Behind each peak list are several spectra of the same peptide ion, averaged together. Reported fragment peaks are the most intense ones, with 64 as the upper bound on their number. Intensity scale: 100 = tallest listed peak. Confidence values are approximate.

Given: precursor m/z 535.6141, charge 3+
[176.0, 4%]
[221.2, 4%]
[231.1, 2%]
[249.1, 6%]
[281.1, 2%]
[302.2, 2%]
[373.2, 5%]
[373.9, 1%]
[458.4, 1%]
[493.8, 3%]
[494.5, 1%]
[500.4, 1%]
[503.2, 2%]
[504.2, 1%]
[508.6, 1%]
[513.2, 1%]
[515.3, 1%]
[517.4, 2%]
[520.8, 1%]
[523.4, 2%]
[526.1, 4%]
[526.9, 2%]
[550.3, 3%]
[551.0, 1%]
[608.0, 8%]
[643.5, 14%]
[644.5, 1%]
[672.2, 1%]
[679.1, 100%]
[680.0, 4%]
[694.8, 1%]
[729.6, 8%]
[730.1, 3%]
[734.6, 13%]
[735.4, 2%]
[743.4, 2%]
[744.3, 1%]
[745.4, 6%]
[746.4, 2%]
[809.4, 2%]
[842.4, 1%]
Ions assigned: 745.4 -> y6, 493.8 -> y9++, 550.3 -> y10++, 608.0 -> y11++, 643.5 -> y12++, 679.1 -> y13++, 729.6 -> y14++, 249.1 -> b2, 743.4 -> b8-H2O, 221.2 -> a2, 744.3 -> b8-H2O isotope, 746.4 -> y6 isotope
Suggested sequence: FTAADLAAVPEESRK
Probability correct: 0.99
Calculated monoisotopic mass: 1603.8206 Da | Cleavages seen: 7 of 14 | Protein's organism: Schizosaccharomyces pombe | Order taken from the database: A7-V9, P10-K15

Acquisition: The sample was prepared from Schizosaccharomyces pombe. Ion dissociation was performed by CID. MS2 resolution: low (0.5 m/z tolerance).